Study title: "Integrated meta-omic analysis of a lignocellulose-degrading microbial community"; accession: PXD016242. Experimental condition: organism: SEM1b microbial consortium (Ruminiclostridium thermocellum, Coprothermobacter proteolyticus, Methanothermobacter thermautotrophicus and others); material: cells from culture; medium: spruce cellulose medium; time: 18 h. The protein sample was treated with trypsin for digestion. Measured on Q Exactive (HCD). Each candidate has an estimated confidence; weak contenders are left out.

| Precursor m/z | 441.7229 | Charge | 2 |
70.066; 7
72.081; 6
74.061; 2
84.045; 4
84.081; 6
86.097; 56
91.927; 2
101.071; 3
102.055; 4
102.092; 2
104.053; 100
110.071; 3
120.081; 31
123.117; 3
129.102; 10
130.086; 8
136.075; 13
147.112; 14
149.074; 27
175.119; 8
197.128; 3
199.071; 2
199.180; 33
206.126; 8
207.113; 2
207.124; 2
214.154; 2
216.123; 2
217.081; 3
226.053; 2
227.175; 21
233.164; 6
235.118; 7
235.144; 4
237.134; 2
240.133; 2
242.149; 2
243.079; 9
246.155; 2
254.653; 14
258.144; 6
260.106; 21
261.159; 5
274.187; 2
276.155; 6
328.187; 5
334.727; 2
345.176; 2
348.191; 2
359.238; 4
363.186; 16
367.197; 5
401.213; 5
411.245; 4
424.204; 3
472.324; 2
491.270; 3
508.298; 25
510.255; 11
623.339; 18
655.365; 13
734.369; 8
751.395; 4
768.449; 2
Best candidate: MQLFSEK
Reliability: confident, 99%
Modified residues: none
Elemental formula: C39H63N9O12S
Calculated mass: 881.4317 Da
Error: -0.5 ppm
Bond coverage: 6 of 6
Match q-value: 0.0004
From protein: CRISPR-associated RAMP protein Csx10 (Cthe_2053, A3DH31)
Stretches of unproven order: none
Peak identities: 84.05 = imm. E-H2O; 84.08 = imm. K-NH3; 86.10 = imm. L/I; 101.07 = imm. Q; 102.06 = imm. E; 104.05 = imm. M; 120.08 = imm. F; 129.10 = y1-H2O; 130.09 = y1-NH3; 147.11 = y1; 199.07 = internal SE-H2O; 214.15 = internal QL-CO; 217.08 = internal SE; 233.16 = internal LF-CO; 242.15 = internal QL; 243.08 = b2-NH3; 258.14 = y2-H2O; 260.11 = b2; 261.16 = internal LF; 276.16 = y2; 345.18 = y3-H2O; 348.19 = internal LFS; 363.19 = y3; 367.20 = y6-H2O++; 510.26 = y4; 623.34 = y5; 734.37 = y6-NH3; 751.40 = y6